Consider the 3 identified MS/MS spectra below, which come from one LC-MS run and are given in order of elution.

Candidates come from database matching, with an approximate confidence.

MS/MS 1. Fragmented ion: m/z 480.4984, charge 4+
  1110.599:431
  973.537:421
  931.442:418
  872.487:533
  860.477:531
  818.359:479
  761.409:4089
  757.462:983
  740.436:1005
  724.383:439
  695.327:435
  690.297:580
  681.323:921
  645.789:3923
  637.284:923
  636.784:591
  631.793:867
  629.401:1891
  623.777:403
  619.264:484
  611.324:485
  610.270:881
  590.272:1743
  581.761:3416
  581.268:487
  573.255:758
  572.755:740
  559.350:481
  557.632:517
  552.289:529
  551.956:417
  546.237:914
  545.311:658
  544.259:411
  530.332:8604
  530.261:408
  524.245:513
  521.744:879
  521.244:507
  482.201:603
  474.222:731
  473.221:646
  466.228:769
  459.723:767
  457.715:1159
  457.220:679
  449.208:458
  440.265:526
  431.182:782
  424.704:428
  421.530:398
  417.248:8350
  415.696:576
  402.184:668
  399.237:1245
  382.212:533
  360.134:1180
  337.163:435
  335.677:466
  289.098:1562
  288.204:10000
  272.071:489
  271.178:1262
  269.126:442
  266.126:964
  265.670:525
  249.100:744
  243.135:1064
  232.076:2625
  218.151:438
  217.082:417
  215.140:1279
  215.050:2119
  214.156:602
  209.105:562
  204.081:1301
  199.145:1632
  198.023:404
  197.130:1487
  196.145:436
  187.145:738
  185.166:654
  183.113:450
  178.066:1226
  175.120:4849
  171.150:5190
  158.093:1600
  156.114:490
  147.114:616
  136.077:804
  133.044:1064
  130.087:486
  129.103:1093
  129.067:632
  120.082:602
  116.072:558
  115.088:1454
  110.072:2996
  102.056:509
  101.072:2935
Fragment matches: 175.12 (y1 +R) | 288.20 (y2 +L) | 417.25 (y3 +Q[Deamidated]) | 530.33 (y4 +I) | 265.67 (y4(2+)) | 629.40 (y5 +V) | 757.46 (y6 +Q) | 872.49 (y7 +D) | 973.54 (y8 +T) | 1110.60 (y9 +H) | 232.08 (b2 +AC[Carbamidomethyl]) | 360.13 (b3 +Q) | 473.22 (b4 +L) | 544.26 (b5 +A) | 681.32 (b6 +H) | 524.25 (b9(2+) +QHT) | 581.76 (b10(2+) +D) | 645.79 (b11(2+) +Q) | 695.33 (b12(2+) +V) | 158.09 (y1-NH3) | 271.18 (y2-NH3) | 399.24 (y3-H2O) | 740.44 (y6-NH3) | 611.32 (y10-NH3(2+)) | 572.76 (b10-H2O(2+)) | 636.78 (b11-H2O(2+)) | 204.08 (a2) | 209.11 (internal AH) | 215.14 (internal IQ[Deamidated]-CO) | 217.08 (internal TD) | 243.14 (internal IQ[Deamidated]) | 266.13 (internal HQ) | 289.10 (internal C[Carbamidomethyl]Q) | 337.16 (internal AHQ) | 402.18 (internal C[Carbamidomethyl]QL) | 474.22 (internal AHQH) | 482.20 (internal QHTD) | 101.07 (Q immonium) | 110.07 (H immonium) | 133.04 (C(cam) immonium) | 573.26 (b10-H2O(2+) iso1) | 637.28 (b11-H2O(2+) iso1)
Proposed peptide: AC[Carbamidomethyl]QLAHQHTDQVIQ[Deamidated]LR
Probability correct: 99%

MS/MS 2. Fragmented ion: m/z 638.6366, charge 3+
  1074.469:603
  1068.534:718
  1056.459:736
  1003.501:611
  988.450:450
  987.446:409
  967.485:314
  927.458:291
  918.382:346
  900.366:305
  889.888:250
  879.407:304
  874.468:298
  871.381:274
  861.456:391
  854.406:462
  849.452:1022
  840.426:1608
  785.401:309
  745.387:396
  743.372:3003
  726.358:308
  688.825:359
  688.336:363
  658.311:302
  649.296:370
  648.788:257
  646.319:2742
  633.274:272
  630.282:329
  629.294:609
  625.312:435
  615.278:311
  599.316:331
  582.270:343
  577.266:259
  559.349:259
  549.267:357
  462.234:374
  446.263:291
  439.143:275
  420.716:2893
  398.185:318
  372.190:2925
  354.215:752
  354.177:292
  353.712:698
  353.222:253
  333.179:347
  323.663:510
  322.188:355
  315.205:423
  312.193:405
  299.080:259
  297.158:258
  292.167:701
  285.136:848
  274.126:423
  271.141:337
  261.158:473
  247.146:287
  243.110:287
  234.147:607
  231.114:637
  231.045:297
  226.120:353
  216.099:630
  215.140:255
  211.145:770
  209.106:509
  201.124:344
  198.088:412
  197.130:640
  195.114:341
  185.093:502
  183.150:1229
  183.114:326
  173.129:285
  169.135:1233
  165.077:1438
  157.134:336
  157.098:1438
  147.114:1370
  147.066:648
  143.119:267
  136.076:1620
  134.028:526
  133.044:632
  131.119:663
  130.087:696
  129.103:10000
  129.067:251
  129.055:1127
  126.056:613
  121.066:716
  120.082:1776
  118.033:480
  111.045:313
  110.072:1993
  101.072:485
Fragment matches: 147.11 (y1 +K) | 261.16 (y2 +N) | 462.23 (y4 +SN) | 549.27 (y5 +S) | 646.32 (y6 +P) | 323.66 (y6(2+)) | 743.37 (y7 +P) | 372.19 (y7(2+)) | 840.43 (y8 +P) | 420.72 (y8(2+)) | 927.46 (y9 +S) | 879.41 (y16(2+)) | 157.10 (b2 +GV) | 987.45 (b9) | 1074.47 (b10 +S) | 130.09 (y1-NH3) | 629.29 (y6-NH3) | 1056.46 (b10-H2O) | 577.27 (b11-H2O(2+)) | 129.10 (a2) | 173.13 (internal TV-CO) | 183.11 (internal TV-H2O) | 185.09 (internal SP) | 195.11 (internal PP) | 201.12 (internal TV) | 247.15 (internal VF) | 285.14 (internal FH) | 292.17 (internal PPP) | 110.07 (H immonium) | 120.08 (F immonium) | 133.04 (C(cam) immonium) | 988.45 (b9 iso1)
Proposed peptide: GVN[Deamidated]TVFHC[Carbamidomethyl]ASPPPSSNNK
Probability correct: 99%

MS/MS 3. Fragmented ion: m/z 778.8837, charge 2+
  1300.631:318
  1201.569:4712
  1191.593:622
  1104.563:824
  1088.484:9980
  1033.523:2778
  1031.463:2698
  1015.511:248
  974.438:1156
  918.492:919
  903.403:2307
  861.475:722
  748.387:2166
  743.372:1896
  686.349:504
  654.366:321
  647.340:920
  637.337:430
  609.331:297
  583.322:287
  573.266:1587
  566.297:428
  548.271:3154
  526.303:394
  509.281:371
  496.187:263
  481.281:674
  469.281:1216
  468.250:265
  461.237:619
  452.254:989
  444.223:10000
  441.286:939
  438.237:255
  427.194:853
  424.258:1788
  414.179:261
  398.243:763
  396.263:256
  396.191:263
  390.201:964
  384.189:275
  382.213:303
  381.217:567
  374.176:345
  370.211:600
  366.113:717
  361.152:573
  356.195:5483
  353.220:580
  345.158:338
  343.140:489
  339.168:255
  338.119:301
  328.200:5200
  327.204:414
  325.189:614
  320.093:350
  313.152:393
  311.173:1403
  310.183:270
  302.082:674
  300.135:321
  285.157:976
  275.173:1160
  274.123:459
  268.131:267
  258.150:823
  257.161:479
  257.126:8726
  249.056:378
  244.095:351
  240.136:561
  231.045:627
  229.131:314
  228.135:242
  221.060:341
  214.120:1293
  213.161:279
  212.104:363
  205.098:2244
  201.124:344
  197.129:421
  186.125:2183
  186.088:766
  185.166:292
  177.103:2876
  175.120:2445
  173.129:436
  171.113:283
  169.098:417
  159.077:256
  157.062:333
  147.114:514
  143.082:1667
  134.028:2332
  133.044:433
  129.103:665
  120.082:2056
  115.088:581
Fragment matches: 175.12 (y1 +R) | 444.22 (y4 +PGD) | 573.27 (y5 +Q[Deamidated]) | 686.35 (y6 +L) | 743.37 (y7 +G) | 903.40 (y8 +C[Carbamidomethyl]) | 974.44 (y9 +A) | 1031.46 (y10 +G) | 1088.48 (y11 +G) | 1201.57 (y12 +L) | 1300.63 (y13 +V) | 143.08 (b2 +AA) | 257.13 (b3 +N) | 356.20 (b4 +V) | 469.28 (b5 +L) | 526.30 (b6 +G) | 583.32 (b7 +G) | 654.37 (b8 +A) | 427.19 (y4-NH3) | 339.17 (b4-NH3) | 452.25 (b5-NH3) | 566.30 (b7-NH3) | 637.34 (b8-NH3) | 115.09 (a2) | 229.13 (a3) | 328.20 (a4) | 441.29 (a5) | 171.11 (internal LG) | 185.17 (internal VL-CO) | 186.09 (internal AN) | 186.13 (internal NV-CO) | 213.16 (internal VL) | 214.12 (internal NV) | 228.14 (internal LGG) | 285.16 (internal ANV) | 327.20 (internal NVL) | 398.24 (internal ANVL) | 133.04 (C(cam) immonium)
Proposed peptide: AANVLGGAC[Carbamidomethyl]GLQ[Deamidated]PGDR
Probability correct: 99%

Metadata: The sample is from Homo sapiens. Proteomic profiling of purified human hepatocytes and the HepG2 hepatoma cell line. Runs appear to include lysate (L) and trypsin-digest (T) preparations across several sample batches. Conditions of this sample: method: Q Exactive, LC-MS/MS. Enzymatic digestion was performed using trypsin. MS/MS fragmentation: HCD.